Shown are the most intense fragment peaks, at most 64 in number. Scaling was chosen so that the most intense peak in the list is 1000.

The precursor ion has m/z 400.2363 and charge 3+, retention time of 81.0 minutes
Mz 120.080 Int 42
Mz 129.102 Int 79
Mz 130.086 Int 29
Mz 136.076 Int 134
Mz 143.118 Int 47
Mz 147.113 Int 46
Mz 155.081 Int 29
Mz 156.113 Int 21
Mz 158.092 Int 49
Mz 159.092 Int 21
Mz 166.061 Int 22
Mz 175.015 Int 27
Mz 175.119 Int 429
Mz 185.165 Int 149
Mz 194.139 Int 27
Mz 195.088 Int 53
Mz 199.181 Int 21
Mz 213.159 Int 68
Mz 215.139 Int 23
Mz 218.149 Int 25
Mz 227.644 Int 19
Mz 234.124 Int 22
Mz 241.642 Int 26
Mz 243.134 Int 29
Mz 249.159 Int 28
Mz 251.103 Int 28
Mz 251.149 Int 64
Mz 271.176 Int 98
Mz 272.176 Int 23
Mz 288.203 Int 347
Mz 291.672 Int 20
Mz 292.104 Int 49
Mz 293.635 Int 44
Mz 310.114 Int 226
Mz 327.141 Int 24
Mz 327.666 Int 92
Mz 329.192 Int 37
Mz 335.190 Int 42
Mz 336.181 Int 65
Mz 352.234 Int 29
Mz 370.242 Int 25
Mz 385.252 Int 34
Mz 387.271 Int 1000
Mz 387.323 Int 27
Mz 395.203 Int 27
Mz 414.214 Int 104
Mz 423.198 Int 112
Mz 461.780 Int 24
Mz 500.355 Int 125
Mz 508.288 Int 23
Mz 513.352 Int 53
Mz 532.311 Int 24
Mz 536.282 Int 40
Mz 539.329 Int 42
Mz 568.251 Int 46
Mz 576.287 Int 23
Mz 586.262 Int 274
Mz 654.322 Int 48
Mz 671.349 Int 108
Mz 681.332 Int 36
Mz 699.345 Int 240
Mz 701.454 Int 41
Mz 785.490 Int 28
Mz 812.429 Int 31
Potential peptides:
  YLHGDLIVIR 99%
Modified residues: none | Formula: C56H91N15O14 | Calculated mass: 1197.6870 Da | Bond coverage: 7 of 9 | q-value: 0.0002 | Order taken from the database: Y1-L2, G4-D5
Peak identities: 387.271 (y3); 175.119 (y1); 288.203 (y2); 586.262 (b5); 699.345 (b6); 310.114 (HGD internal); 185.165 (IV-CO internal); 136.076 (imm. Y); 500.355 (y4); 423.198 (LHGD internal); 671.349 (a6); 414.214 (b3); 271.176 (y2-NH3); 213.159 (IV internal); 251.149 (LH internal); 195.088 (HG internal); 158.092 (y1-NH3); 568.251 (b5-H2O); 293.635 (b5^2); 681.332 (b6-H2O); 812.429 (b7); 785.490 (y7); 249.159 (a2); 194.139 (y3^2); 370.242 (y3-NH3); 461.780 (y8^2)

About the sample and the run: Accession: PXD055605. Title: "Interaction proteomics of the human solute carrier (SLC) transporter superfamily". The sample was obtained from Homo sapiens. Conditions of this sample: strain: HEK 293 Jump In T-REx; material: cells; genotype: overexpression of strep-HA-tagged SLC15A3; treatment: doxycycline induction; dose: 1 µg/mL doxycycline; time: 24 h induction; medium: high-glucose DMEM with 10% FBS; extract: StrepTactin affinity purification. Enzyme used for proteolysis: trypsin. The measurements used Q Exactive as the mass spectrometer and HCD for fragmentation.